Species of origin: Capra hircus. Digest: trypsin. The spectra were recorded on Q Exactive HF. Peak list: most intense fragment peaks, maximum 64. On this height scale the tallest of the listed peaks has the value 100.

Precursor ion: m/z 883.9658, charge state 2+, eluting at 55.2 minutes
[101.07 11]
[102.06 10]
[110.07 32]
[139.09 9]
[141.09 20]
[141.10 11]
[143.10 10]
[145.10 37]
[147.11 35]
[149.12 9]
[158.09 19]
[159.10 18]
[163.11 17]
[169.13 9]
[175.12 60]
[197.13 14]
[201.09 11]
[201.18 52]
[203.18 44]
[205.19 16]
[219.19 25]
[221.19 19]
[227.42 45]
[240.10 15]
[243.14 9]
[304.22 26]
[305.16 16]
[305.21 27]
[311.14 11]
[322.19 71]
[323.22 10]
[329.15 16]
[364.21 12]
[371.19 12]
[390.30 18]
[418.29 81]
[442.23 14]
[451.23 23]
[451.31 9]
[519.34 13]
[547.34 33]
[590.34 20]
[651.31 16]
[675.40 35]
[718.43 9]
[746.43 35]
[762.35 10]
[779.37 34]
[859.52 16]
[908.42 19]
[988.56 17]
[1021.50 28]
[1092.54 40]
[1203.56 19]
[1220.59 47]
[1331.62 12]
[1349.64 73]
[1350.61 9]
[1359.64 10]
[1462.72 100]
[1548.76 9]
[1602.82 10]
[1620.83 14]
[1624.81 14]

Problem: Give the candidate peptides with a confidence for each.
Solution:
1) [+304.2054]-LEQALEQAEEFR [high, 99%]

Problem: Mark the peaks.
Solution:
b1: 418.29
y11: 1349.64
y2: 322.19
y1: 175.12
y10: 1220.59
y9: 1092.54
b4: 746.43
b3: 675.40
y6: 779.37
b2: 547.34
y8: 1021.50
y3: 451.23
y10-17: 1203.56
y1-17: 158.09
y7: 908.42
a1: 390.30
b6: 988.56
y2-17: 305.16
y5: 651.31
b5: 859.52
int EQAL: 442.23
a2: 519.34
int LEQ: 371.19
y11-18: 1331.62
Q immonium: 101.07
int AE: 201.09
y6-17: 762.35
E immonium: 102.06
int LE: 243.14

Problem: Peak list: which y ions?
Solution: y1, y2, y3, y5, y6, y7, y8, y9, y10 and y11.